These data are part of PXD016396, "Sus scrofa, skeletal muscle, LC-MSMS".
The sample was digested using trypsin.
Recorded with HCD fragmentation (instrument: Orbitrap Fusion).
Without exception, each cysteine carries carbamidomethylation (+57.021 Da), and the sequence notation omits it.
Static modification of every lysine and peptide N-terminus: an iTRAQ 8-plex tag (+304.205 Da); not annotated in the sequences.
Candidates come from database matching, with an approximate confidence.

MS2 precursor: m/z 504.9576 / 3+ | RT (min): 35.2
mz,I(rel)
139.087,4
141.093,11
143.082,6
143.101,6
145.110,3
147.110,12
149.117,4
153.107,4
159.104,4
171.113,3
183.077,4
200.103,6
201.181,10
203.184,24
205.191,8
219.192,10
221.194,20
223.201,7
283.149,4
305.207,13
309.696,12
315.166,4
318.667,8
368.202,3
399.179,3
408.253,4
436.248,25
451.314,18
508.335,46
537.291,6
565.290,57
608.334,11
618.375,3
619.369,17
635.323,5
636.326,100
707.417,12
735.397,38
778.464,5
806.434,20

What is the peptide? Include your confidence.
MEAVAAQGK
Reliability: almost certain
Close rivals: none in contention

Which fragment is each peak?
451.314 -> y1, 508.335 -> y2, 778.464 -> y5, 436.248 -> b1, 565.290 -> b2, 636.326 -> b3, 735.397 -> b4, 806.434 -> b5, 619.369 -> y3-NH3, 408.253 -> a1, 537.291 -> a2, 608.334 -> a3, 143.082 -> internal AA, 200.103 -> internal AQ, 305.207 -> cleaved tag

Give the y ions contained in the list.
y1, y2 and y5.

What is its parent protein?
Phosphoglycerate mutase (PGAM1, A0A8D0Z3F2), residues 243 to 251 (not unique: other genes encoding it, 2).

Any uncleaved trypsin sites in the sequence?
No missed cleavages.

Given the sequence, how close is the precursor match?
Calculated m/z 504.9603 implies an error of -5.4 ppm.